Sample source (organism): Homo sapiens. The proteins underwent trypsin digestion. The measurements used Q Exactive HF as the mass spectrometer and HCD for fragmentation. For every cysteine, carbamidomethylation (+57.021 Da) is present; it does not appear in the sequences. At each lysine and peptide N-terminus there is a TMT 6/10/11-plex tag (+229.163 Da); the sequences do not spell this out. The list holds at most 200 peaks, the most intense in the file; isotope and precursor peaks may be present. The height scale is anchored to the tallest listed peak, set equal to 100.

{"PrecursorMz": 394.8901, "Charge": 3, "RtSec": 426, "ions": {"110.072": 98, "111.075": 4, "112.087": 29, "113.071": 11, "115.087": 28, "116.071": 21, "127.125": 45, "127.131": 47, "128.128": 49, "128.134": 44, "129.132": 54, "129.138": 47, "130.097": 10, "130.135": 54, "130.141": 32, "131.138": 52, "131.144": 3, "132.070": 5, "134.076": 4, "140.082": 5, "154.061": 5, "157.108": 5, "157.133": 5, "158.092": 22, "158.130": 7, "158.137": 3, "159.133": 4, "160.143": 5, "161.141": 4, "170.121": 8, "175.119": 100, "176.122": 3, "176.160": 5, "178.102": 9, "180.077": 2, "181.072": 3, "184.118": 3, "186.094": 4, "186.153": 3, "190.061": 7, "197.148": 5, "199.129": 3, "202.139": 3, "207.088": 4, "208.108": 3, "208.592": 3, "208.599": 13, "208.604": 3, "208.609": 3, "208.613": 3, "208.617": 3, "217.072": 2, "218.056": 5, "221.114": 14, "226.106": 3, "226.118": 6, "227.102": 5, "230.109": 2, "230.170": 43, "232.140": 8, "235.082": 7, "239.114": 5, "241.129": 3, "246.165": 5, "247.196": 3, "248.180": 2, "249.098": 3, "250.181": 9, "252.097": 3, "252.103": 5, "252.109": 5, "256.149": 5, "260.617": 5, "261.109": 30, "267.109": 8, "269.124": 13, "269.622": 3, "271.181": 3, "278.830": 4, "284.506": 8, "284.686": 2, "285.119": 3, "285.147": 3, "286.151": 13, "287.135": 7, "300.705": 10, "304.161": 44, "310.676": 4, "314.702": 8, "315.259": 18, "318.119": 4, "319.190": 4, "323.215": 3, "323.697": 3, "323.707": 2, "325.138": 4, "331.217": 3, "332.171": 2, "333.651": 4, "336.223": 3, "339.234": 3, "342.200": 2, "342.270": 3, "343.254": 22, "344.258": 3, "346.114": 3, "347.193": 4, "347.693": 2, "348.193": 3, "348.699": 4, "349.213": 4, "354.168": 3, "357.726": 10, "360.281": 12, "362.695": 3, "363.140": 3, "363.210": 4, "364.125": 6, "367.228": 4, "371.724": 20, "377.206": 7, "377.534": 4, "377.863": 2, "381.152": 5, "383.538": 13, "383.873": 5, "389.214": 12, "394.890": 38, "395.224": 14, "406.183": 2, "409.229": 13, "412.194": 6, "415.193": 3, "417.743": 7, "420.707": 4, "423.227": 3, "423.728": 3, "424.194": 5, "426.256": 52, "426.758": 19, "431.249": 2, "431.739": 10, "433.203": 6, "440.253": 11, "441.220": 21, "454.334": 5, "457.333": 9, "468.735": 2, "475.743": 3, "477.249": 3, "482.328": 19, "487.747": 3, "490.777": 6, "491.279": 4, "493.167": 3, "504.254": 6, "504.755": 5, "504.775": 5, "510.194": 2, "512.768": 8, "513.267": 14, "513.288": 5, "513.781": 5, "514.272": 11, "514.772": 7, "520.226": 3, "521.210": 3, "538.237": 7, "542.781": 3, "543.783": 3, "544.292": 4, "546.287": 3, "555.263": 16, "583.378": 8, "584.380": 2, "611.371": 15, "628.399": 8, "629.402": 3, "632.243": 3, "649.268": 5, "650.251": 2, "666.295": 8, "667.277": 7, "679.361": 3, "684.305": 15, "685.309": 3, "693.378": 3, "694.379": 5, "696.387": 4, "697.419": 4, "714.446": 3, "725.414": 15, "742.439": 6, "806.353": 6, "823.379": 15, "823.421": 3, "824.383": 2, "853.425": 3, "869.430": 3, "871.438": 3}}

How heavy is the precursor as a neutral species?
1181.648 Da, found by subtracting 1.00728 from the m/z and multiplying the difference by 3.

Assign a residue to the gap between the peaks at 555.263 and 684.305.
They sit 129.042 apart, and that matches glutamate (E) (residue mass 129.043).

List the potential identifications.
IRENHER - 0.99

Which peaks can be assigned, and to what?
110.072 immonium H
111.075 immonium H isotope
112.087 immonium R-NH3
127.125 reporter
127.131 reporter
128.128 reporter
128.134 reporter
129.132 reporter
129.138 reporter
130.135 reporter
130.141 reporter
131.138 reporter
131.144 reporter
157.108 y1-H2O
158.092 y1-NH3
175.119 y1
176.122 y1 isotope
221.114 y3(2+)
230.170 whole tag
239.114 internal-HE-CO
249.098 internal-HE-H2O
250.181 b2(2+)
252.109 internal-NH
267.109 internal-HE
269.622 y4-NH3(2+)
286.151 y2-H2O
287.135 y2-NH3
304.161 y2
314.702 b3(2+)
315.259 a1
333.651 y5-H2O(2+)
343.254 b1
344.258 b1 isotope
363.140 internal-ENH-H2O
363.210 b4-NH3(2+)
371.724 b4(2+)
381.152 internal-ENH
389.214 p-NH3(3+)
394.890 p(3+)
395.224 p(3+) isotope
412.194 y6-NH3(2+)
420.707 y6(2+)
424.194 y3-NH3
431.249 b5-H2O(2+)
431.739 b5-NH3(2+)
440.253 b5(2+)
441.220 y3
482.328 b2-NH3
504.775 b6(2+)
510.194 internal-ENHE
538.237 y4-NH3
555.263 y4
611.371 b3-NH3
628.399 b3
629.402 b3 isotope
666.295 y5-H2O
667.277 y5-NH3
684.305 y5
685.309 y5 isotope
714.446 a4
725.414 b4-NH3
742.439 b4
823.379 y6-NH3
824.383 y6-NH3 isotope

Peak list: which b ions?
b1, b2, b3, b4, b5 and b6.

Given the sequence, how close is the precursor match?
Computed m/z 394.8895, giving +1.4 ppm error.

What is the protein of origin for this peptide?
Mannosyl-oligosaccharide 1,2-alpha-mannosidase IA (MAN1A1, P33908), residues 124 to 130.